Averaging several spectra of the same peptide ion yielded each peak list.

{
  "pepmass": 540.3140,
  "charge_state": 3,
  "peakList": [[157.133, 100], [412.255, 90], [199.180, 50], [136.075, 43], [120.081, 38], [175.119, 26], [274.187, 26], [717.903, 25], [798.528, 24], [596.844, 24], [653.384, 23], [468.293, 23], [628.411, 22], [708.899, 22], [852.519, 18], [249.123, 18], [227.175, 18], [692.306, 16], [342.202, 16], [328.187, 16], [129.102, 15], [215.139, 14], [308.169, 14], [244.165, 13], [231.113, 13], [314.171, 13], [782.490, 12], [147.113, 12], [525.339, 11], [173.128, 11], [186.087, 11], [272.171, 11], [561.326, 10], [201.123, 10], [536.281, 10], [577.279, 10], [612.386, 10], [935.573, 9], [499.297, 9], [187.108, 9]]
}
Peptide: AIELAADHGIGLVALR
Match probability: 99%
PTMs: none
Molecular formula: C72H123N21O21
Explained intensity: 39%
From protein: 2,3-diketo-L-gulonate reductase (dlgD, P37672)
Residues: 97-112
Peak annotations:
a2 157.13
y1 175.12
int. HGI 308.17
b3 314.17
y9(2+) 468.29
y11(2+) 561.33
y12(2+) 596.84
y6 628.41
y13(2+) 653.38
y14-18(2+) 708.90
y14(2+) 717.90
y8 798.53
y9 935.57

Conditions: Biological source: Escherichia coli. The method of fragmentation was HCD.